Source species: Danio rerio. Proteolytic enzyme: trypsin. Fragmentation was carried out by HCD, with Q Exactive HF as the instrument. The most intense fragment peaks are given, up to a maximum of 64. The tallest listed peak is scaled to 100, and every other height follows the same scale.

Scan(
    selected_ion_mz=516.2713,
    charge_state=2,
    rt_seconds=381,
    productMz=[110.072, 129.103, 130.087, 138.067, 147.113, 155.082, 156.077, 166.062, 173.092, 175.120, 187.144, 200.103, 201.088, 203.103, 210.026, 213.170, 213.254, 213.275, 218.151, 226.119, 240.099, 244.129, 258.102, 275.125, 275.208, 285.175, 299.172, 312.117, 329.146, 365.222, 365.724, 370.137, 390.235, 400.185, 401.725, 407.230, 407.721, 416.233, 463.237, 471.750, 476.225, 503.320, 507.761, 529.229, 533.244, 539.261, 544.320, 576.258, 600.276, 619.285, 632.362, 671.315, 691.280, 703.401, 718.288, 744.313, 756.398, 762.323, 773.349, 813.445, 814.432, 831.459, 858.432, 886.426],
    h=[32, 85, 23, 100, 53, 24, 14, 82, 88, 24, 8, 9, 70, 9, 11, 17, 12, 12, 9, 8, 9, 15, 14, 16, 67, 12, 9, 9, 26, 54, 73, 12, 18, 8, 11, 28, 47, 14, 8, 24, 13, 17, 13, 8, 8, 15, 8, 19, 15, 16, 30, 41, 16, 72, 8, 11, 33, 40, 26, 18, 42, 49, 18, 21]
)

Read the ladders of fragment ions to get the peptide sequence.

The precursor ion at m/z 516.2713 carries charge 2+, so its neutral mass is 1030.528 Da.

y ions in order from the C-terminus, measured from water plus a proton (19.018):
y1 147.113: +128.095 = K
y2 275.208: +128.095 = K
y3 390.235: +115.027 = D
y4 503.320: +113.085 = L/I
y5 632.362: +129.042 = E
y6 703.401: +71.039 = A
y7 831.459: +128.058 = Q
Delta mass, final y ion to intact peptide (MH+): 200.08 = possibly A + E (order not shown)

b-ion ladder, read starting at the N-terminus, from a single proton (1.007):
b2 201.088: +200.081 = possibly A + E (order not shown)
b3 329.146: +128.058 = Q
b4 400.185: +71.039 = A
b5 529.229: +129.044 = E

These steps get as far as {200.081}QAELDKK, leaving the gaps open. Read L as L or I.

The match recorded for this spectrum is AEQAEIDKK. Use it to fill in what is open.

Gap 200.081 -> AE (200.080)
Calculated mass 1030.529 Da; observed 1030.528 Da.

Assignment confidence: very strong, 99%
Ion assignments:
  129.10 y1-H2O
  130.09 y1-NH3
  147.11 y1
  173.09 a2
  200.10 internal QA
  201.09 b2
  244.13 internal DK
  275.21 y2
  312.12 b3-NH3
  329.15 b3
  390.24 y3
  400.19 b4
  407.23 y7-H2O^2
  407.72 y7-NH3^2
  416.23 y7^2
  471.75 y8-H2O^2
  503.32 y4
  507.76 p-NH3^2
  529.23 b5
  632.36 y5
  703.40 y6
  813.45 y7-H2O
  814.43 y7-NH3
  831.46 y7